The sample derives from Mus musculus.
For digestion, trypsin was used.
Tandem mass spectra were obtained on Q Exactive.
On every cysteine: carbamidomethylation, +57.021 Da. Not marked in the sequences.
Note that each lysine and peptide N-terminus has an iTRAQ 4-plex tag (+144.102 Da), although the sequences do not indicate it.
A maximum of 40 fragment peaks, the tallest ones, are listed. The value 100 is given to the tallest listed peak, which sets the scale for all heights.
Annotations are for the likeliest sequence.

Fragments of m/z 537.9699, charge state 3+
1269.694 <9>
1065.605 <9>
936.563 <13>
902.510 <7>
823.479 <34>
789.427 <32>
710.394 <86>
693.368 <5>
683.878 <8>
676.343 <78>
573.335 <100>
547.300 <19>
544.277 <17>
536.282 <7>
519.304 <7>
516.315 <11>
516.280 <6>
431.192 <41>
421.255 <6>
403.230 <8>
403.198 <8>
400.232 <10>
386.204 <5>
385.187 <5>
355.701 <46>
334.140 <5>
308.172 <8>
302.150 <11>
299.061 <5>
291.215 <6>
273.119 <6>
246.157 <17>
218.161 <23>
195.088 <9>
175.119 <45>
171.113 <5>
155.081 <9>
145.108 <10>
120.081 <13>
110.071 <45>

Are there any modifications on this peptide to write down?
None.

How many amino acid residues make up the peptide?
The peptide is 13 residues long.

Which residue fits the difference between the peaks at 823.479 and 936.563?
A difference of 113.084 is observed; it matches leucine or isoleucine (L/I), residue mass 113.084.

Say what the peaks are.
175.12 y1 +R | 403.23 y3 +LD | 516.32 y4 +L | 573.34 y5 +G | 710.39 y6 +H | 355.70 y6²⁺ | 823.48 y7 +I | 936.56 y8 +I | 1065.61 y9 +E | 1269.69 y11 +GF | 683.88 y12²⁺ +P | 246.16 b1 +T | 400.23 b3 +PG | 547.30 b4 +F | 676.34 b5 +E | 789.43 b6 +I | 902.51 b7 +I | 273.12 y2-NH3 | 386.20 y3-NH3 | 693.37 y6-NH3 | 218.16 a1 | 519.30 a4 | 155.08 int(PG) | 171.11 int(GL) | 195.09 int(HG) | 302.15 int(PGF) | 308.17 int(IHG) | 334.14 int(GFE) | 421.26 int(IIHG) | 431.19 int(PGFE) | 544.28 int(PGFEI) | 110.07 imm. H | 120.08 imm. F | 145.11 intact tag

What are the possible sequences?
TPGFEIIHGLLDR, 0.99